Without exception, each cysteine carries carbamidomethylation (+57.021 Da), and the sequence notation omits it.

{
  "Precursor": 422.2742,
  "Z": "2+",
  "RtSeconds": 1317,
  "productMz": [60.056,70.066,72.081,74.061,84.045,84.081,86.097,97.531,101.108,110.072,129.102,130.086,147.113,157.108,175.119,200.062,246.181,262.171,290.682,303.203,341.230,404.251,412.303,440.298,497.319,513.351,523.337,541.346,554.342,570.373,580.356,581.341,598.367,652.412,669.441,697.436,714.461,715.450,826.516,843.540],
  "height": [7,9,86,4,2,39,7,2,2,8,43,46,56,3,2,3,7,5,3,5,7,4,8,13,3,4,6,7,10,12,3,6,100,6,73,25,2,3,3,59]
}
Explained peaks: y1 (147.11), y2 (246.18), y3 (303.20), y4 (404.25), b3 (341.23), b4 (440.30), b5 (541.35), b6 (598.37), b7 (697.44), y1-H2O (129.10), y1-NH3 (130.09), b5-H2O (523.34), b5-H2O++ (262.17), b6-H2O (580.36), b6-NH3 (581.34), b6-H2O++ (290.68), a4 (412.30), a5 (513.35), a6 (570.37), a7 (669.44), precursor (843.54), immonium V (72.08), immonium T (74.06), immonium K-NH3 (84.08), immonium L/I (86.10), immonium K (101.11)
Suggested sequence: RALVTGVK (confidence 0.99)
Mods: none
Formula: C37H70N12O10
Monoisotopic mass: 842.5338 Da
Mass error: +0.1 ppm
Cleavages seen: 5 of 7
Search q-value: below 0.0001
Observed mass: 842.534 Da

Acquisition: The sample material stems from Schistosoma mansoni. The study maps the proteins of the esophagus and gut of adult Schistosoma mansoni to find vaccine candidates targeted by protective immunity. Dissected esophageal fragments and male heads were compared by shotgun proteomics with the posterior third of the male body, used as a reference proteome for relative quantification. Recorded for this sample: material: esophageal fragment; time: adult, 45 days after mouse infection. The protease used was trypsin.